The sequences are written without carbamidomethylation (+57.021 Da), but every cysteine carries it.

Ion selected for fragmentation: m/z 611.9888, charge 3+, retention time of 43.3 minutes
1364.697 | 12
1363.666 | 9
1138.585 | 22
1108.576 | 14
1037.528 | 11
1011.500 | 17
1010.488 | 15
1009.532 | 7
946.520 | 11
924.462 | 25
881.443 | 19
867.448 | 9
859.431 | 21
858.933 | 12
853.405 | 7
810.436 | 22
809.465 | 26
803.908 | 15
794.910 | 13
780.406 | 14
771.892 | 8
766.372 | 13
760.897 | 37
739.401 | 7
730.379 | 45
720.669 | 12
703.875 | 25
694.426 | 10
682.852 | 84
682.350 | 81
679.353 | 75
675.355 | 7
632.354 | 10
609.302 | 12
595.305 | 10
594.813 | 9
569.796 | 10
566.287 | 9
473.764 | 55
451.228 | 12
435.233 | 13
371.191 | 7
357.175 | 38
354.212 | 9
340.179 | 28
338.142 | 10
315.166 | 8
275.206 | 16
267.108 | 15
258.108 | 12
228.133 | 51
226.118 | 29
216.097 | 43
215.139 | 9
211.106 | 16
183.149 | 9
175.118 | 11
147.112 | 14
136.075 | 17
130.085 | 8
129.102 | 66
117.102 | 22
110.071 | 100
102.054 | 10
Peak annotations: 102.054 imm. E; 136.075 imm. Y; 175.118 y1; 211.106 b2-NH3; 228.133 b2; 340.179 y5++; 354.212 internal PQK; 357.175 b3; 371.191 internal QEI; 435.233 y3; 569.796 y9++; 679.353 y5; 682.350 y11++; 682.852 y11++ M+1; 730.379 y12-NH3++; 780.406 y6; 794.910 y13-NH3++; 858.933 y14-NH3++; 859.431 y14-NH3++ M+1; 867.448 y14++; 881.443 y7; 1010.488 y8; 1011.500 y8 M+1; 1138.585 y9
Best hit: VQEIPQKETTPFYPR via the M+1 peak - 90%
Chemical formula: C84H129N21O25
Explained intensity: 46%
Cleavages seen: 11 of 14
Protein match: GDP-mannose 4,6 dehydratase (GMDS, O60547)
Residues: 162-176
Taxon: Homo sapiens

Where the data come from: Species of origin: Homo sapiens. Proteolysis: trypsin. Fragmentation type: HCD.